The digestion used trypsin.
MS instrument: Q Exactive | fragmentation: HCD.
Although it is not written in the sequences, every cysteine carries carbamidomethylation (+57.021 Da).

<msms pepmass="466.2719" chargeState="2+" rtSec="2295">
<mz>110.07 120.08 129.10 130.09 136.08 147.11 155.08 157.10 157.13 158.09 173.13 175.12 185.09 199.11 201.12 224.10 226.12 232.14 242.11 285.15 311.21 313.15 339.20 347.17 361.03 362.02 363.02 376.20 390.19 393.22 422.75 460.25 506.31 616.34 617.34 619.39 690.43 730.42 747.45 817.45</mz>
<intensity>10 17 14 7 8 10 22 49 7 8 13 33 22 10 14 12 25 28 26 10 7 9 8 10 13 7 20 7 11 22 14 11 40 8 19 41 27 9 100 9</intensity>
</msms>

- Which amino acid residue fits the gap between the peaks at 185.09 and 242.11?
  That is a gap of 57.02, so it matches glycine (G) (residue mass 57.02).

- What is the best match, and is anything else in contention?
  SPGALLFAR
Confidence in the match: very high
Runners-up: -

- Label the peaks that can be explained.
  - Imm-F, 120.08
- int PG, 155.08
- a2, 157.10
- y1-NH3, 158.09
- y1, 175.12
- b2, 185.09
- b3-H2O, 224.10
- int PGA, 226.12
- b3, 242.11
- a4, 285.15
- b4, 313.15
- int PGAL, 339.20
- y3-NH3, 376.20
- y3, 393.22
- y8(2+), 422.75
- y4, 506.31
- y5, 619.39
- y6, 690.43
- y7-NH3, 730.42
- y7, 747.45

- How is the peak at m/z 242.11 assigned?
  The peak at m/z 242.11 is assigned to b3, which represents the first 3 residues (SPG), charge 1+.

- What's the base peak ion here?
  Identity of m/z 747.45: y7 - the last 7 residues (GALLFAR), charge 1+.

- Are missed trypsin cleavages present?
  No missed cleavages.